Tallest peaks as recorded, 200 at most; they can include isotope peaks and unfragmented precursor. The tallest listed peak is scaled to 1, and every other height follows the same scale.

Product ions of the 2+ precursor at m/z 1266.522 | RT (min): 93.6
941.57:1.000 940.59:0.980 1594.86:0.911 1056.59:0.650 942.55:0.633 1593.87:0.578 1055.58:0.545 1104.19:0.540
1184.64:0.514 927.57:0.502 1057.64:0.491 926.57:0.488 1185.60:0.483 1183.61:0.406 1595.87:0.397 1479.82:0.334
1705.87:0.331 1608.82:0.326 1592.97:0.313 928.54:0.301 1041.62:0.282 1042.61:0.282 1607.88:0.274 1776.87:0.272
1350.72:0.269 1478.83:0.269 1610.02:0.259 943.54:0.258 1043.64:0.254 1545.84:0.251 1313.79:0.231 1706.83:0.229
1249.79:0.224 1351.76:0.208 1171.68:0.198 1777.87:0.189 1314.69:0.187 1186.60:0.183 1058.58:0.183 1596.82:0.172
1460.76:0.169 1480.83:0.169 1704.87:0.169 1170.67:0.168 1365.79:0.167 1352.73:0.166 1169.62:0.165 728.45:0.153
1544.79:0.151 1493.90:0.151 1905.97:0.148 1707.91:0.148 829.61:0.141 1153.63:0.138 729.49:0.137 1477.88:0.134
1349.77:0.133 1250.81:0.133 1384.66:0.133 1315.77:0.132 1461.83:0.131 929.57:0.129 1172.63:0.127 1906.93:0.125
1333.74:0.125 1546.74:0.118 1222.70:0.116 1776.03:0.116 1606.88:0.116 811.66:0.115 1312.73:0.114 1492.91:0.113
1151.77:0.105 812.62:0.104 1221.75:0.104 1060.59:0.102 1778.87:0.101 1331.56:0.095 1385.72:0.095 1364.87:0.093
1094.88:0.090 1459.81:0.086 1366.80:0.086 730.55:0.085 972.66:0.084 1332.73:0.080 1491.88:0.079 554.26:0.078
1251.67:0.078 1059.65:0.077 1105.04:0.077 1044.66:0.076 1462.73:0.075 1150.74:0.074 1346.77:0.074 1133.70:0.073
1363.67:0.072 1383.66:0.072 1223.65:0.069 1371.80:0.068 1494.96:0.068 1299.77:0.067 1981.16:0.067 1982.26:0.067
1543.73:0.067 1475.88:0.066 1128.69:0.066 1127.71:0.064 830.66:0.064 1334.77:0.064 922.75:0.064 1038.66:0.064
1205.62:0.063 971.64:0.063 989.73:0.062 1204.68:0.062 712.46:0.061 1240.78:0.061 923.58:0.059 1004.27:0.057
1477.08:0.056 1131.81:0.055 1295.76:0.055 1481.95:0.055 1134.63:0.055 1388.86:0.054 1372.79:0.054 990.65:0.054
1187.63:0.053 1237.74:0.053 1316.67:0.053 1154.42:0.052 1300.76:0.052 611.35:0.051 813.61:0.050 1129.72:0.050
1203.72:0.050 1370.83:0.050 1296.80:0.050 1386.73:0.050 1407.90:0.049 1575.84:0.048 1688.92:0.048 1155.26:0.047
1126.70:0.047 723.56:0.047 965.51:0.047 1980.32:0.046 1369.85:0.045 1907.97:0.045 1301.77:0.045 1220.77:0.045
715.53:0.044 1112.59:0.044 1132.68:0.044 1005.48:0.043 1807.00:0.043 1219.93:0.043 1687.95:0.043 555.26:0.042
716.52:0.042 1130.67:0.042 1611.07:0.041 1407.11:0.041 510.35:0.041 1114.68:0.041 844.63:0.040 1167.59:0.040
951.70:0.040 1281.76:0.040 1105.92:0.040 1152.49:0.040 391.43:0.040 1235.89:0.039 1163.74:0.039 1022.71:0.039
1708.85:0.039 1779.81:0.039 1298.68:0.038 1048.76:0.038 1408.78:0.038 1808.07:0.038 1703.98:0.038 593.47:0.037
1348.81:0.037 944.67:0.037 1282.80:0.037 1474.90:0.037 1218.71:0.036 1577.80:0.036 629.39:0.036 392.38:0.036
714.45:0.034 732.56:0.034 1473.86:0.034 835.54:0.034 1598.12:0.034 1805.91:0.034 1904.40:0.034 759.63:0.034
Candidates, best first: {"EVVSLTEAC[Carbamidomethyl]C[Carbamidomethyl]AEGADPDC[Propionamide]YDTR": "tentative, 40%"}
Measured neutral mass: 2531.029 Da
Peak annotations: 940.59: y7; 1055.58: y8; 1183.61: y10; 1592.97: b15; 1365.79: y12-H2O; 728.45: y5; 829.61: b8; 1477.88: b14; 1349.77: b12; 811.66: b8-H2O; 1312.73: y11; 1331.56: b12-H2O; 1459.81: b14-H2O; 1366.80: y12-H2O isotope; 1332.73: b12-H2O isotope; 1383.66: y12; 1543.73: y13; 830.66: b8 isotope; 971.64: b9-H2O; 989.73: b9; 1126.70: y9; 1220.77: b11; 510.35: b5-H2O; 391.43: y3; 629.39: b6

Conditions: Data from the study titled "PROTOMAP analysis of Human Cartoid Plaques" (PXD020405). Taxon: Homo sapiens. Protease used: trypsin. MS2 fragmentation method: CID. Fragments were measured at unit resolution, so match them within 0.5 m/z.